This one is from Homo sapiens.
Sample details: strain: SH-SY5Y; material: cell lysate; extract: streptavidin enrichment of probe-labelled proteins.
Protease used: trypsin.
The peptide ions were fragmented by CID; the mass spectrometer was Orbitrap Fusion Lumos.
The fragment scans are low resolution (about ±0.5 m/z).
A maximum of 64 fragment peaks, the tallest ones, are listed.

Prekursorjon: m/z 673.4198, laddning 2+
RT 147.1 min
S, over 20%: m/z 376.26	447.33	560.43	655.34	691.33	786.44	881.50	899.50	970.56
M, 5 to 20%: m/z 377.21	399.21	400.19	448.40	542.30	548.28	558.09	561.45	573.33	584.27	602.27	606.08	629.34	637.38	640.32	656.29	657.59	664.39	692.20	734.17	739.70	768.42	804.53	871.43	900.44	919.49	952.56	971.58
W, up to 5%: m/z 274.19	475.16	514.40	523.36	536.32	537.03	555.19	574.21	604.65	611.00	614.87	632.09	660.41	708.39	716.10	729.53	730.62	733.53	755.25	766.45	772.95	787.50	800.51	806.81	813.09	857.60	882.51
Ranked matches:
* VTLLDLMIAK(tmt) (confidence 99%)
Molecular formula: C59[13C]4H113N12[15N]O16S
Theoretical neutral mass: 1344.8253 Da
Share of listed intensity explained: 74%
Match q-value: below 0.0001
Order taken from the database: V1-L4
Annotated peaks: 447.33 -> y2, 376.26 -> y1, 899.50 -> b8, 655.34 -> b6, 560.43 -> y3, 970.56 -> b9, 786.44 -> b7, 691.33 -> y4, 881.50 -> b8-H2O, 664.39 -> parent-H2O(2+), 637.38 -> b6-H2O, 971.58 -> b9 iso1, 656.29 -> b6 iso1, 900.44 -> b8 iso1, 952.56 -> b9-H2O, 768.42 -> b7-H2O, 692.20 -> y4 iso1, 399.21 -> a4, 448.40 -> y2 iso1, 919.49 -> y6, 542.30 -> b5, 804.53 -> y5, 561.45 -> y3 iso1, 377.21 -> y1 iso1, 882.51 -> b8-H2O iso1